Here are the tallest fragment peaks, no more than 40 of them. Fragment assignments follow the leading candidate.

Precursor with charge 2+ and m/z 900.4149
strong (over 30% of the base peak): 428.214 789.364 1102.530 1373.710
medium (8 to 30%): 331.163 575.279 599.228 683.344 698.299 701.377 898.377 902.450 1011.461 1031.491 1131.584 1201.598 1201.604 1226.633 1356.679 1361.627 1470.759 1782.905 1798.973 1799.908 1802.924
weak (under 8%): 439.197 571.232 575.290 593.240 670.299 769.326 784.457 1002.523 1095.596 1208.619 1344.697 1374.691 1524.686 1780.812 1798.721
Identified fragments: 593.240 -> y5; 789.364 -> y7 +PV; 902.450 -> y8 +L; 1031.491 -> y9 +E; 1102.530 -> y10 +A; 1201.598 -> y11 +V; 1361.627 -> y12 +C(+57.02); 439.197 -> b4; 599.228 -> b5 +C(+57.02); 698.299 -> b6 +V; 769.326 -> b7 +A; 898.377 -> b8 +E; 1011.461 -> b9 +L; 1524.686 -> b14; 571.232 -> a5; 670.299 -> a6
First choice: GAFYC(+57.02)VAELPVDDSEK
Estimated confidence: 0.99
Formula: C79H118N18O28S
Calculated mass: 1798.8084 Da
Mass error: +3.8 ppm
Share of listed intensity explained: 40%
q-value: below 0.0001
Measured neutral mass: 1798.815 Da

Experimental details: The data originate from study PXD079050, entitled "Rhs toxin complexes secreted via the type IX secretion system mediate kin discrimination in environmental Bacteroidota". The sample analysed here came from Chryseobacterium nematophagum. Experimental condition: material: culture supernatant (secreted proteins); time: overnight culture; extract: TCA precipitation. Protein cleavage by trypsin. Run on timsTOF HT.